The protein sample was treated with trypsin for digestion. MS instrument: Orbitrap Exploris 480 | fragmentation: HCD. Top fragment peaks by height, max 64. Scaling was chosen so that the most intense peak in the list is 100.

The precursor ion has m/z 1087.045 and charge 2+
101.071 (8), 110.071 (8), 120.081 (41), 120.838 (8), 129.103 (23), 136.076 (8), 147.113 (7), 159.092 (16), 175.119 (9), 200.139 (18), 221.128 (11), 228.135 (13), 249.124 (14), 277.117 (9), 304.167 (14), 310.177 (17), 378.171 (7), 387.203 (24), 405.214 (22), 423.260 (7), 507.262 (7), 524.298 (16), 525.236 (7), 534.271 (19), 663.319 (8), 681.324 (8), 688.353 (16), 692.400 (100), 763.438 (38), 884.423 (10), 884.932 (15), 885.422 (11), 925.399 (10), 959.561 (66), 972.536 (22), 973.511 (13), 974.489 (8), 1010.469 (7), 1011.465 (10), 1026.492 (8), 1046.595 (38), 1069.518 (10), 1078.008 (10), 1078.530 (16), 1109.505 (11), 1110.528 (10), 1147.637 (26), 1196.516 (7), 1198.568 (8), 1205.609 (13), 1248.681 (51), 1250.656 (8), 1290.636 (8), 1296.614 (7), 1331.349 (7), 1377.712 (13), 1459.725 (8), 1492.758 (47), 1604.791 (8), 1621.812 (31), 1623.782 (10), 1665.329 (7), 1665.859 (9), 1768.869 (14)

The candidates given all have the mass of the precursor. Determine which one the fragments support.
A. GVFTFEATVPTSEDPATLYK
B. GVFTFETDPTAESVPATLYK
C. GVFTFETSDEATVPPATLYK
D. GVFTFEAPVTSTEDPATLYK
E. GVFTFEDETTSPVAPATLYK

GVFTFEDETTSPVAPATLYK, choice E. Matching b and y ions: 12 for A, 12 for B, 12 for C, 12 for D and 19 for E.

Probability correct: 0.99
Peaks accounted for: immonium F (120.081), a2 (129.103), immonium Y (136.076), y1 (147.113), internal FT-CO (221.128), internal FT (249.124), internal FE (277.117), b3 (304.167), y2 (310.177), b4-H2O (387.203), b4 (405.214), y3 (423.260), y4 (524.298), internal FTFE (525.236), b5-H2O (534.271), b6-H2O (663.319), b6 (681.324), y6 (692.400), y7 (763.438), y16(2+) (884.932), b8 (925.399), y9 (959.561), y10 (1046.595), p-NH3(2+) (1078.530), y11 (1147.637), b11-H2O (1196.516), y12 (1248.681), y13 (1377.712), y14 (1492.758), y15-NH3 (1604.791), y15 (1621.812), y16 (1768.869)